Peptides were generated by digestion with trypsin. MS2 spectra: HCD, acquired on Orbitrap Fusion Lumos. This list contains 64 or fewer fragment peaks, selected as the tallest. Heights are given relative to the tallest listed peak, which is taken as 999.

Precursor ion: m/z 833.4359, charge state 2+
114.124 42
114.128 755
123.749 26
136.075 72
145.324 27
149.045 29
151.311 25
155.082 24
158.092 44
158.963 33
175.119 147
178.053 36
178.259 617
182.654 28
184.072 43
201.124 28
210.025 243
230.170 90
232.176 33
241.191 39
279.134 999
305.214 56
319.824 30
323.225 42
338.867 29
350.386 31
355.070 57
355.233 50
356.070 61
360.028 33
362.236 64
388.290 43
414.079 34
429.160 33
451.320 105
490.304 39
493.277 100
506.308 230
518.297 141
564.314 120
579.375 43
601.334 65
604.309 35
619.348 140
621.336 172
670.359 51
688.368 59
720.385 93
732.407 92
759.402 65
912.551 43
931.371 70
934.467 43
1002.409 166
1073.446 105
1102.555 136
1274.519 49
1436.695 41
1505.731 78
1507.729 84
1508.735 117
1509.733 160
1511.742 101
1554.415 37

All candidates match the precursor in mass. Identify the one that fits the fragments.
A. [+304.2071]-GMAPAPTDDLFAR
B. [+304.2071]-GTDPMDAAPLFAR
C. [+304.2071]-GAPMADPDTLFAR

[+304.2071]-GMAPAPTDDLFAR, candidate A. Number of matched b and y ions: 9 for A, 3 for B and 5 for C.

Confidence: 0.99
Interpreted peaks:
mz,ion
158.092,y1-NH3
175.119,y1
305.214,tag ion
362.236,b1
493.277,b2
506.308,y4
564.314,b3
604.309,y5-NH3
621.336,y5
732.407,b5
934.467,y8
1102.555,y10